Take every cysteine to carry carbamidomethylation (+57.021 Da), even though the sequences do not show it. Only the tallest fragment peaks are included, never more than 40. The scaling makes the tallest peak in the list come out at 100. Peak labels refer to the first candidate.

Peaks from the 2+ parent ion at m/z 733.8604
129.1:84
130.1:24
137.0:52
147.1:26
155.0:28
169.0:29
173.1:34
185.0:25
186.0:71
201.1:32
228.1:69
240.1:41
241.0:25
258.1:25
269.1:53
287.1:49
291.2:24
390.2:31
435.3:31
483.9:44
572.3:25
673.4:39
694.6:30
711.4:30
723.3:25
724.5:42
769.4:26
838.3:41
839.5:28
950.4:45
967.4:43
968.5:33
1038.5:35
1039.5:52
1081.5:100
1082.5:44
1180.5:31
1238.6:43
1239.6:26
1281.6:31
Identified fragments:
155.0 → y1 +K[+8.0142]
291.2 → y2 +K[+8.0142]
390.2 → y3 +V
723.3 → y6 +SMD
838.3 → y7 +D
967.4 → y8 +E
1081.5 → y9 +N
1180.5 → y10 +V
1281.6 → y11 +T
186.0 → b2 +GQ
287.1 → b3 +T
137.0 → y1-H2O
169.0 → b2-NH3
269.1 → b3-H2O
724.5 → parent-H2O++
839.5 → y7 iso1
968.5 → y8 iso1
1082.5 → y9 iso1
Putative peptide: GQTVNEDSMDVK[+8.0142]K[+8.0142]
Match probability: 0.99
PTMs: a heavy SILAC label on K12 and a heavy SILAC label on K13 | Chemical formula: C46[13C]12H99N13[15N]4O24S | Calculated monoisotopic mass: 1465.7054 Da | Precursor error: +0.6 ppm | Backbone bonds with an ion: 9 of 12 | Source protein: Sex comb on midleg-like protein 2 (SCML2, Q9UQR0) | Organism: Homo sapiens | Precursor neutral mass: 1465.706 Da

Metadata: In terms of species, the sample is from Homo sapiens. Measurements were performed with Orbitrap Fusion as the instrument. Fragment masses are of low resolution, good to about 0.5 m/z.